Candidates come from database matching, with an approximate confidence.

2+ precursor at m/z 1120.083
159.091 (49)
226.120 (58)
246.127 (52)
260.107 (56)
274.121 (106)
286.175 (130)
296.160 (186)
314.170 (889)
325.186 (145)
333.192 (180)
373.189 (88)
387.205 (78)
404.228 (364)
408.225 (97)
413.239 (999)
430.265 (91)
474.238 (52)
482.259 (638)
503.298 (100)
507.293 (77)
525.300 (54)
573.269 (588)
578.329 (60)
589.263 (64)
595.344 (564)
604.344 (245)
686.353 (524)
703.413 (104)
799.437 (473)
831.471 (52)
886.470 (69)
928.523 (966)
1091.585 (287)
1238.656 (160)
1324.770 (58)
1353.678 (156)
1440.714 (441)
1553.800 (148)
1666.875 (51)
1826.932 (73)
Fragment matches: 333.192 (y2 +WK), 404.228 (y3 +A), 503.298 (y4 +V), 604.344 (y5 +T), 703.413 (y6 +V), 831.471 (y8 +GA), 928.523 (y9 +P), 1091.585 (y10 +Y), 1238.656 (y11 +F), 1353.678 (y12 +D), 1440.714 (y13 +S), 314.170 (b3 +(+42.01)-ATV), 799.437 (b7), 886.470 (b8 +S), 387.205 (y3-NH3), 296.160 (b3-H2O), 286.175 (a3), 226.120 (int. PGA), 246.127 (int. LC(+57.02)-CO), 274.121 (int. LC(+57.02)), 325.186 (int. PGAV), 373.189 (int. VLC(+57.02)), 474.238 (int. TVLC(+57.02)), 525.300 (int. PGAVTV), 159.091 (imm W)
Top candidate: (+42.01)-ATVLC(+57.02)LVSDFYPGAVTVAWK (0.40); or (+42.01)-ATLVC(+57.02)VLSDFYPGAVTVAWK (0.20); or (+42.01)-ATLVC(+57.02)LVSDFYPGAVTVAWK (0.10)
The order of two neighbouring residues is in doubt.

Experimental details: Species of origin: Homo sapiens. Conditions of this sample: material: colon mucosal biopsy (sigmoid colon); clinical group: healthy; treatment: snap frozen; time: 0 min before stabilization; method: label-free nanoLC-MS/MS, Q Exactive Plus, positive HCD. Which fragmentation method? HCD.